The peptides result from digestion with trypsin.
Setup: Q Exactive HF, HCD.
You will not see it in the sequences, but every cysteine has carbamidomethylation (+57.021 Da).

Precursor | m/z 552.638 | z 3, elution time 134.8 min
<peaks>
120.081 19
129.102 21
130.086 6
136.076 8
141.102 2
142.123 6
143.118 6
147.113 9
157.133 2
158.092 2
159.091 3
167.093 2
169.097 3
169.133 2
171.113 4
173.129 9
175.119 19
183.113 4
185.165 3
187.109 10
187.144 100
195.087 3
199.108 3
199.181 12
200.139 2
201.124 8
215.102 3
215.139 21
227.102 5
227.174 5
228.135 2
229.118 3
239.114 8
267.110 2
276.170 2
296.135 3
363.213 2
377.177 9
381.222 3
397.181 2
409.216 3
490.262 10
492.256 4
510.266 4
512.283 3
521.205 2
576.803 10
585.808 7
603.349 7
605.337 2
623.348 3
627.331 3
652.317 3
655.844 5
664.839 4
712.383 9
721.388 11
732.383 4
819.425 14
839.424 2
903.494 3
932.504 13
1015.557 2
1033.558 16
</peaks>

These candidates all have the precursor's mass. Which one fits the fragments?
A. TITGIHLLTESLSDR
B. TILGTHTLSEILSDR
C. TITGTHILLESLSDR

Candidate B. Number of matched b and y ions: 8 for A, 13 for B and 7 for C.

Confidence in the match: confident, 99%
Interpreted peaks: 143.118 internal LG-28, 158.092 y1-17, 171.113 internal LG, 173.129 internal LS-28, 175.119 y1, 183.113 internal LS-18, 187.144 a2, 199.181 internal IL-28, 201.124 internal LS, 215.139 b2, 227.174 internal IL, 239.114 internal TH, 296.135 internal GTH, 377.177 y3, 397.181 internal GTHT, 490.262 y4, 576.803 y10-18^2+, 585.808 y10^2+, 603.349 y5, 605.337 b6-18, 623.348 b6, 627.331 y11-18^2+, 655.844 y12-18^2+, 664.839 y12^2+, 712.383 y13-18^2+, 721.388 y13^2+, 732.383 y6, 819.425 y7, 932.504 y8, 1015.557 y9-18, 1033.558 y9